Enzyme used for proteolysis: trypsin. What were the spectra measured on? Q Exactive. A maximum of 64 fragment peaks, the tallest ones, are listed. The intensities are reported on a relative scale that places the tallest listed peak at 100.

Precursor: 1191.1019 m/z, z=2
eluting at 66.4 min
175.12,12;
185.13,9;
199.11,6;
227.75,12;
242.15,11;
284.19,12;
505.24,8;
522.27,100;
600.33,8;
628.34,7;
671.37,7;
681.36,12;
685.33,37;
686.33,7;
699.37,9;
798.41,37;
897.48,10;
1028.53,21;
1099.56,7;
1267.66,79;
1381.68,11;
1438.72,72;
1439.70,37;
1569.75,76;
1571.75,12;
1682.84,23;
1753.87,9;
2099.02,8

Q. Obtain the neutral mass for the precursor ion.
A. 2380.189 Da, the result of (m/z minus 1.00728) times 2.

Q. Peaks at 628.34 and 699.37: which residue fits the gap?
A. Gap: 71.03 | Match: alanine (A) | Residue mass: 71.04

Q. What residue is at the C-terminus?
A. R = arginine.

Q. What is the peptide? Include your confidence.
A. ALGLGTDAIMGNPAAMVLYPSYR (confidence 0.99)

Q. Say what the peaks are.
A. [(522.27, "y4"), (1267.66, "y11"), (1569.75, "y14"), (1438.72, "y13"), (798.41, "y6"), (685.33, "y5"), (1682.84, "y15"), (1028.53, "y8"), (681.36, "b8-H2O"), (175.12, "y1"), (1381.68, "y12"), (242.15, "b3"), (897.48, "y7"), (699.37, "b8"), (185.13, "b2"), (1753.87, "y16"), (505.24, "y4-NH3"), (600.33, "a7"), (628.34, "b7"), (671.37, "a8"), (1099.56, "y9")]

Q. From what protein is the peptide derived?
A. PorV/PorQ family protein (MXAN_1424, Q1DCE2), residues 42 to 64.

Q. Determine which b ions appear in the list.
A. b2, b3, b7 and b8.

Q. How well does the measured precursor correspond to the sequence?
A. The error is -1.1 ppm relative to the theoretical m/z of 1191.1032.

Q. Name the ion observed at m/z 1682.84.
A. Peak m/z 1682.84 -> y15: the last 15 residues (IMGNPAAMVLYPSYR), charge 1+.